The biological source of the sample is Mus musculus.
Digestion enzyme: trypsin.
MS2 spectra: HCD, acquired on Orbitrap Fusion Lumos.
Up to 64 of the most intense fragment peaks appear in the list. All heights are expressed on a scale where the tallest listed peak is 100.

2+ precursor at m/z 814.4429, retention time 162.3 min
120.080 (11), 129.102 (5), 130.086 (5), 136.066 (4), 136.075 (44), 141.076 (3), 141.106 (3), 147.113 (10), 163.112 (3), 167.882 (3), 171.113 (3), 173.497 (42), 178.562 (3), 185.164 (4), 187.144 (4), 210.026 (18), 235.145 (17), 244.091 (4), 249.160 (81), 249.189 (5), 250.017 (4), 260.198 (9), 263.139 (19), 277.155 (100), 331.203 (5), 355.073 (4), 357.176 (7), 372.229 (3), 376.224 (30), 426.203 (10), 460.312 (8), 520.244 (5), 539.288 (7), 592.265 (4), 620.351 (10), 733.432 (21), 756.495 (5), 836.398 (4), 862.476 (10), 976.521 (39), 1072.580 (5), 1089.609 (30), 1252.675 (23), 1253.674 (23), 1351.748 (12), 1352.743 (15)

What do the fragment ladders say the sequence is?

Neutral mass 1626.871 Da (precursor m/z 814.4429, 2+).

Starting from water plus a proton (19.018), the y series reads from the C-terminus:
y1 147.113: +128.095 = K
y2 260.198: +113.085 = L/I
y4 460.312: +200.114 = a gap, perhaps L/I + S, or T + V
y5 620.351: +160.039 = C(+57.02)
y6 733.432: +113.081 = L/I
y7 862.476: +129.044 = E
y8 976.521: +114.045 = N
y9 1089.609: +113.088 = L/I
y10 1252.675: +163.066 = Y
y11 1351.748: +99.073 = V
Remainder from the last y ion to MH+: 276.13 = a gap, perhaps E + F, or L/I + Y

b ions read from the N-terminal end; the starting point is a proton (1.007):
b2 277.155: +276.148 = a gap, perhaps L/I + Y
b3 376.224: +99.069 = V
b4 539.288: +163.064 = Y

What the steps support is [gap 276.148]VYLNELC(cam)[gap 200.114]LK; they leave the rest open. L stands for leucine or isoleucine, which have the same mass.

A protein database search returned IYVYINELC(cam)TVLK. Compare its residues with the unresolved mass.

IY accounts for the 276.148 gap (calc. 276.147).
TV accounts for the 200.114 gap (calc. 200.116).
Whole peptide: calculated 1626.869 Da, measured 1626.871.

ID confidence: 0.99
Interpreted peaks: y1-H2O at 129.102; y1-NH3 at 130.086; immonium Y at 136.075; y1 at 147.113; YV-CO internal at 235.145; a2 at 249.160; y2 at 260.198; YV internal at 263.139; b2 at 277.155; INE internal at 357.176; b3 at 376.224; YVY internal at 426.203; y4 at 460.312; YINE internal at 520.244; b4 at 539.288; y5 at 620.351; y6 at 733.432; y7 at 862.476; y8 at 976.521; y9-NH3 at 1072.580; y9 at 1089.609; y10 at 1252.675; y10 M+1 at 1253.674; y11 at 1351.748; y11 M+1 at 1352.743